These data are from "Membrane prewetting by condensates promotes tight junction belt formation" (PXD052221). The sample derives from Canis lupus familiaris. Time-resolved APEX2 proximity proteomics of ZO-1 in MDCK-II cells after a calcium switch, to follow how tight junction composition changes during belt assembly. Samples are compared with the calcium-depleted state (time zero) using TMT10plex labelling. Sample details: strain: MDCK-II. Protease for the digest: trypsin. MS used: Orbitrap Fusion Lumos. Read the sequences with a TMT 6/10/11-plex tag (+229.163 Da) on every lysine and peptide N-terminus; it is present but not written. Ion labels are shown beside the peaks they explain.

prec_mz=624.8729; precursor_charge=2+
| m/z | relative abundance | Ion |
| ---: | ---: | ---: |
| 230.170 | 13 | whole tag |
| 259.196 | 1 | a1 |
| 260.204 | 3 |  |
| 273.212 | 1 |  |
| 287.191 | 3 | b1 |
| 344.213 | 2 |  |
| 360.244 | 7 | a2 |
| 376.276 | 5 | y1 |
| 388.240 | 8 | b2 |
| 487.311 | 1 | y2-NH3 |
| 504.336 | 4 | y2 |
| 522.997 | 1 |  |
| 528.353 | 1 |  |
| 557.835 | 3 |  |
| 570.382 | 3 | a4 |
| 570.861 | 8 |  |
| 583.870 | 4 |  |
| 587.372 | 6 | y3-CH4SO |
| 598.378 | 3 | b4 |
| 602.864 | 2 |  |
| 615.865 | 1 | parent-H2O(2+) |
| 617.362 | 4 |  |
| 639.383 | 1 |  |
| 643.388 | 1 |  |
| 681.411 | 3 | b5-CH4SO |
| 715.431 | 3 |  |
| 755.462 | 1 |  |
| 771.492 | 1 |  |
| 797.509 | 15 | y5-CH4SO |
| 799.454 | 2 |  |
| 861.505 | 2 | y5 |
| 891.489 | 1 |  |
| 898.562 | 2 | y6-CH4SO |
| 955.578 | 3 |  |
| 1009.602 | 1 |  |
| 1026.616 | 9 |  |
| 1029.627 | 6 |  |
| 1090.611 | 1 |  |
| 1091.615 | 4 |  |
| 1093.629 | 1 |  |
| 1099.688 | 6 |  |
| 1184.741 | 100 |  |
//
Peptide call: GTPLM(ox)QK
Assignment confidence: fairly high
Also possible: n/a
Modified residues: oxidation on M5; Elemental formula: C49[13C]8H99N11[15N]2O15S; Calculated monoisotopic mass: 1247.7313 Da; Mass error: -0.1 ppm; Share of listed intensity explained: 31%; Protein: Catenin delta 1 (CTNND1, A0A8C0MG46); Organism: Canis lupus; Neutral mass: 1247.731 Da